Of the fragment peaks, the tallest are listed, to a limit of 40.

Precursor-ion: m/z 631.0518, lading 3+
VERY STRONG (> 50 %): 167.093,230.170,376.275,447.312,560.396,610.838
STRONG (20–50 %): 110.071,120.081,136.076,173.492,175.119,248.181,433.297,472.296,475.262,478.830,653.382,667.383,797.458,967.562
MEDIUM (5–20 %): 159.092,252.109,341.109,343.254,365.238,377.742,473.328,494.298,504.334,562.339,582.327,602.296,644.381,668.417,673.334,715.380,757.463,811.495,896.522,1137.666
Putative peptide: [TMT6plex]-IEPVEVALGH[Carbamidomethyl]LAK[TMT6plex]
Chance of being right: 90%
Precursor mass error: -0.5 ppm
Bond coverage: 11 of 12
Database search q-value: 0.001
Order not shown by the fragments: P3-V4
Fragment assignments:
* 110.071 = H immonium
* 230.170 = cleaved tag
* 343.254 = b(1)
* 376.275 = y(1)
* 377.742 = y(4)^2
* 447.312 = y(2)
* 472.296 = b(2)
* 560.396 = y(3)
* 668.417 = b(4)
* 797.458 = b(5)
* 811.495 = y(5)
* 896.522 = b(6)
* 967.562 = b(7)
* 1137.666 = b(9)

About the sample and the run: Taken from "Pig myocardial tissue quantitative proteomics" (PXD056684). Sample source (organism): Sus scrofa domesticus. Sample conditions: strain: Large White; material: myocardial tissue. The digest was prepared with trypsin. Fragmentation was carried out by HCD, with Orbitrap Fusion as the instrument.